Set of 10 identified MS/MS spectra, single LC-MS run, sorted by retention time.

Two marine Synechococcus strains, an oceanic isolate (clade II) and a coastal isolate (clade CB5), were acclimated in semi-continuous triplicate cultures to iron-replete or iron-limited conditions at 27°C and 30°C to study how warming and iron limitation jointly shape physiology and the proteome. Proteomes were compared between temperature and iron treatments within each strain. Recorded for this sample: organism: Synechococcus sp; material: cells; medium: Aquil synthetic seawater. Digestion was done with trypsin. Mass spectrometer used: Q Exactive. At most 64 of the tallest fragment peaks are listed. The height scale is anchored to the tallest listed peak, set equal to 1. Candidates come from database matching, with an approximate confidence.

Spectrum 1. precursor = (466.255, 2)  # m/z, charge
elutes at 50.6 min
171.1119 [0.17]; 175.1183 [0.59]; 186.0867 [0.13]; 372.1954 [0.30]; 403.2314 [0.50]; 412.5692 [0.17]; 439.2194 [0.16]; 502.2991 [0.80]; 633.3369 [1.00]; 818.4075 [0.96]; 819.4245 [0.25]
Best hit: LGQMVVER
Match confidence: 99%
Calculated mass: 930.4957 Da
Ion assignments:
b2	171.1119
y1	175.1183
int GQ	186.0867
y6-18^2	372.1954
y3	403.2314
y4	502.2991
y5	633.3369
y7	818.4075

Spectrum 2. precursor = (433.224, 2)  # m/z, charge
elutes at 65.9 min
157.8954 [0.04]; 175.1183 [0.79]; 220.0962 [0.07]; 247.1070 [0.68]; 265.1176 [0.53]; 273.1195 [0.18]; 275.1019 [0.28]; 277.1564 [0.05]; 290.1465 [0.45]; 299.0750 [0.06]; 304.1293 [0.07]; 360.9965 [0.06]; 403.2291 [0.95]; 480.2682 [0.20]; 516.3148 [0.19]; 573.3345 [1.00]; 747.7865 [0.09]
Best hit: EYGLIDR
Match confidence: 99%
Calculated mass: 864.4341 Da
Ion assignments:
y1	175.1183
a2	265.1176
y2-17	273.1195
b2-18	275.1019
y2	290.1465
y3	403.2291
y4	516.3148
y5	573.3345

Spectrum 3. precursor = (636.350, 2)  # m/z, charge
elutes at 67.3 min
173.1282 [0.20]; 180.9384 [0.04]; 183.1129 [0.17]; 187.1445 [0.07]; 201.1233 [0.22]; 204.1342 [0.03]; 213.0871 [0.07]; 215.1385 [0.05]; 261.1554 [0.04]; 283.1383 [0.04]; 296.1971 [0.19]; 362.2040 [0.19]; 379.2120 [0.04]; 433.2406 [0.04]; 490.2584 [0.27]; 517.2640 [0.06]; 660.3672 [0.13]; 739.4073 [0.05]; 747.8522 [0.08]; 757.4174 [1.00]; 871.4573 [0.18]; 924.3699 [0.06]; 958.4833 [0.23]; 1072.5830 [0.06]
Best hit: VTLSNPGLGATGGK
Match confidence: 99%
Calculated mass: 1270.6881 Da
Ion assignments:
a2	173.1282
b2-18	183.1129
int TL-28	187.1445
b2	201.1233
y2	204.1342
int TL	215.1385
y3	261.1554
b3-18	296.1971
y4	362.2040
y9^2	379.2120
y5	433.2406
y6	490.2584
y8	660.3672
y9-18	739.4073
y9	757.4174
y10	871.4573
y11	958.4833

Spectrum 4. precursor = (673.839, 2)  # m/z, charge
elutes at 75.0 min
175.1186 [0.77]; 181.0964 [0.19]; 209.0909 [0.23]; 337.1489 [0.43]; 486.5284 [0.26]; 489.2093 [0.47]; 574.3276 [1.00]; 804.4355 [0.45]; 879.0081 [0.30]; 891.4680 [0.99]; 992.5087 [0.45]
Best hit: EPQTSMVNSVVR
Match confidence: 90%
Calculated mass: 1345.6660 Da
Ion assignments:
y1	175.1186
b2-18	209.0909
b3-18	337.1489
y5	574.3276
y7	804.4355
y8	891.4680
y9	992.5087

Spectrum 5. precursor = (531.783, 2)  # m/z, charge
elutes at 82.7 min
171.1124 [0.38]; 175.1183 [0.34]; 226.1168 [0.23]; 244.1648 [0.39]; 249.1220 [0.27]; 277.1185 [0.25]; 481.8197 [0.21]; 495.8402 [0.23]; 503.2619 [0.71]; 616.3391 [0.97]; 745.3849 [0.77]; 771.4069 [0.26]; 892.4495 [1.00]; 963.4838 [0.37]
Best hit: VAFEIAQER
Match confidence: 99%
Calculated mass: 1061.5506 Da
Ion assignments:
b2	171.1124
y1	175.1183
int FE-28	249.1220
int FE	277.1185
y5	616.3391
y6	745.3849
y7	892.4495
y8	963.4838

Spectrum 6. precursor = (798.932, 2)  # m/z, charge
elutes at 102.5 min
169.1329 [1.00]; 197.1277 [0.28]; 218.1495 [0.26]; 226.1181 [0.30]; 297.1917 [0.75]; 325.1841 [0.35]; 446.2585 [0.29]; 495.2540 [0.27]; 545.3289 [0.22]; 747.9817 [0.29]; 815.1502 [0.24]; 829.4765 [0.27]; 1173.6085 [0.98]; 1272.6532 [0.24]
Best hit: AGPVVTDQGNLVLDAK
Match confidence: 90%
Calculated mass: 1595.8519 Da
Ion assignments:
int PV-28	169.1329
int PV	197.1277
y2	218.1495
b3	226.1181
a4	297.1917
b4	325.1841
y4	446.2585
y5	545.3289
y8	829.4765
y11	1173.6085

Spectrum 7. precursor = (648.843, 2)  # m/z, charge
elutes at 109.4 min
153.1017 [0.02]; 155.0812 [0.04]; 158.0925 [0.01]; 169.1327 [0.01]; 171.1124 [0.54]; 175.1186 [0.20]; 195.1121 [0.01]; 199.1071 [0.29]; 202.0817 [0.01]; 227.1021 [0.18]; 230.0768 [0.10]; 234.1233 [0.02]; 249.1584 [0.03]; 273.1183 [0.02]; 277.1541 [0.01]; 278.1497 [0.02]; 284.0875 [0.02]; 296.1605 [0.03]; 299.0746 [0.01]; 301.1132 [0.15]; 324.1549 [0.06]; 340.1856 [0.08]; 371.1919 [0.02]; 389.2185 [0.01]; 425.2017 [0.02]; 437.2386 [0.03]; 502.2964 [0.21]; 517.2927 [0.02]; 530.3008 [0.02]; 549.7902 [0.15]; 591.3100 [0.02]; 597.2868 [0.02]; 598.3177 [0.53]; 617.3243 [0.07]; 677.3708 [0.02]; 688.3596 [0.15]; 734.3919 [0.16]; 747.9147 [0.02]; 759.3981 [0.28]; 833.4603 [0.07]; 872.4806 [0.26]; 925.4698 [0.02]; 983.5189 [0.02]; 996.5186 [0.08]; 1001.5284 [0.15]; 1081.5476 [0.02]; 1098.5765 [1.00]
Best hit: TPPELAADIVDR
Match confidence: 99%
Calculated mass: 1295.6721 Da
Ion assignments:
y1-17	158.0925
a2	171.1124
y1	175.1186
int PP	195.1121
b2	199.1071
int PE	227.1021
y2-17	273.1183
b3-18	278.1497
b3	296.1605
int PPE	324.1549
int PEL	340.1856
int LAAD	371.1919
b4	425.2017
int PPEL	437.2386
y4	502.2964
y10^2	549.7902
b6-18	591.3100
int PELAAD	597.2868
y11^2	598.3177
y5	617.3243
y6	688.3596
y7	759.3981
y8	872.4806
y9-18	983.5189
y9	1001.5284
y10-17	1081.5476
y10	1098.5765

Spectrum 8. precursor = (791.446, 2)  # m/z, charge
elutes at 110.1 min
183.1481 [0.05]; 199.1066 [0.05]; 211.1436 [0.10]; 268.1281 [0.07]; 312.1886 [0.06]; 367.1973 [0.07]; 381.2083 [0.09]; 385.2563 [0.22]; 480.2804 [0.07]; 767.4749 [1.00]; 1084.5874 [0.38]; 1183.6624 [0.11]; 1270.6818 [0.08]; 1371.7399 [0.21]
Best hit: LPTSVTTDPSVVPLR
Match confidence: 90%
Calculated mass: 1580.8774 Da
Ion assignments:
a2	183.1481
int PT	199.1066
b2	211.1436
b3	312.1886
b4-18	381.2083
y3	385.2563
b5-18	480.2804
y7	767.4749
y10	1084.5874
y11	1183.6624
y12	1270.6818
y13	1371.7399

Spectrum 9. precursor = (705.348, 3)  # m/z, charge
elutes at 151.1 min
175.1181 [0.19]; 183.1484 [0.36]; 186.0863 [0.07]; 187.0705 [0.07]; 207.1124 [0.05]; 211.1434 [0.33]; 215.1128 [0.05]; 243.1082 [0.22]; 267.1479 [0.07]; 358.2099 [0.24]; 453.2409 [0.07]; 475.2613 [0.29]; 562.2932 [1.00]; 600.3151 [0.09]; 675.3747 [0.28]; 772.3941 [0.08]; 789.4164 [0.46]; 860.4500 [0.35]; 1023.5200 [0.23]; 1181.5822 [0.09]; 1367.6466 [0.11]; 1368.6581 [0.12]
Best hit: GGQPLFFGEGTYANLSQTAR
Match confidence: 99%
Calculated mass: 2113.0229 Da
Ion assignments:
y1	175.1181
int PL-28	183.1484
int GQ	186.0863
int GE	187.0705
int PL	211.1434
a3	215.1128
b3	243.1082
int PLF	358.2099
b5	453.2409
y4	475.2613
y5	562.2932
b6	600.3151
y6	675.3747
y7-17	772.3941
y7	789.4164
y8	860.4500
y9	1023.5200
y11	1181.5822
y13	1367.6466
y13 13C	1368.6581

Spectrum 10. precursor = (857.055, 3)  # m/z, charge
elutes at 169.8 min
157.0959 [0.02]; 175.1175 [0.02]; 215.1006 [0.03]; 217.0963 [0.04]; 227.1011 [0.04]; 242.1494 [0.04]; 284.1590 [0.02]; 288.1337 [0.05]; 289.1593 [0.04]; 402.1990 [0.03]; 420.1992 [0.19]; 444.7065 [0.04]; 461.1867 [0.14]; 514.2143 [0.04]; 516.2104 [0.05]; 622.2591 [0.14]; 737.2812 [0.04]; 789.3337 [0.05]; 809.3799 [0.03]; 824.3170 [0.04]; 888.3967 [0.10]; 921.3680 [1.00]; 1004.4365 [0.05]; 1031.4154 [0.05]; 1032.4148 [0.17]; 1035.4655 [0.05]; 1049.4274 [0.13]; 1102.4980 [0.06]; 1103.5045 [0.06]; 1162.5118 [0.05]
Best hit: VDPETGEFAGVFSAIQPSDSDMGGR
Match confidence: 90%
Calculated mass: 2568.1438 Da
Ion assignments:
int GV	157.0959
y1	175.1175
b2	215.1006
int PE	227.1011
int IQ	242.1494
a3	284.1590
y3	289.1593
y4	420.1992
y9^2	461.1867
int PETGE	514.2143
y10-18^2	516.2104
y6	622.2591
y7	737.2812
y8	824.3170
y9	921.3680
y10-18	1031.4154
y10	1049.4274
b11	1102.4980
b11 13C	1103.5045
y11	1162.5118